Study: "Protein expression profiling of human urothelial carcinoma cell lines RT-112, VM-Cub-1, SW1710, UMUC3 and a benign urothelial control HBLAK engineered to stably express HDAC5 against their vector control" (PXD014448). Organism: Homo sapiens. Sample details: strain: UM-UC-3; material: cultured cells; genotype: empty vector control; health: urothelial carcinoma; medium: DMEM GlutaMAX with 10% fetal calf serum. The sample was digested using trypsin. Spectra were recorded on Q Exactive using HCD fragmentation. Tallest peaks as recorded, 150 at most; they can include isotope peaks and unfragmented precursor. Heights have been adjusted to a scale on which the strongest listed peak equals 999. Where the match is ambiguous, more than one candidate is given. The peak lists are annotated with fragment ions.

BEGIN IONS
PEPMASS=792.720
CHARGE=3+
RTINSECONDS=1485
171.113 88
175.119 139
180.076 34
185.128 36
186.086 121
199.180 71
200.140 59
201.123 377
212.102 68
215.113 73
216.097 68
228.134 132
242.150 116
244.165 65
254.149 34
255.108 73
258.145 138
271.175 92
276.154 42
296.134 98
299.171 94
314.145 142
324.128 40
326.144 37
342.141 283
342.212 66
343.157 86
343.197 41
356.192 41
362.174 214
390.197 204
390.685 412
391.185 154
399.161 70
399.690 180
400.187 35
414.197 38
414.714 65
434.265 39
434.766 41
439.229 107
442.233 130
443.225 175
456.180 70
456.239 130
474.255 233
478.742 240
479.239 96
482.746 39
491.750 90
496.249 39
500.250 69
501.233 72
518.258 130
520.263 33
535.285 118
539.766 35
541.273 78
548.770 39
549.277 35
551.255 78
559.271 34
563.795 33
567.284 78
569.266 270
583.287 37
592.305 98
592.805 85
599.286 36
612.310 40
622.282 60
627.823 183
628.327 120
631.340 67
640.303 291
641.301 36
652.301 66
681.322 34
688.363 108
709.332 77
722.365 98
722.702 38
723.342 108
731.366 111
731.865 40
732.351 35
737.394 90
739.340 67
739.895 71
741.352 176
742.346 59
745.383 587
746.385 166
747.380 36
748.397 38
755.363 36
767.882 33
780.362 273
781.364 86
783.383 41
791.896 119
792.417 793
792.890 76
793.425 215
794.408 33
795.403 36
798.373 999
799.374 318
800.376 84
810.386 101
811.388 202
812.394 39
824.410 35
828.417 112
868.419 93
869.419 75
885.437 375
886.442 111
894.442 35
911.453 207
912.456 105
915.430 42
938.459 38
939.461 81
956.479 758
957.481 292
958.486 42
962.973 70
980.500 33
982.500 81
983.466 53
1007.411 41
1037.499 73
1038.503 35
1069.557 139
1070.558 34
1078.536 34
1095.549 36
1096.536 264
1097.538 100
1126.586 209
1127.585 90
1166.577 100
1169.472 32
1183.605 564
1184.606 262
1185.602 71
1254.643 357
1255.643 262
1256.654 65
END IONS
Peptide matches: unknown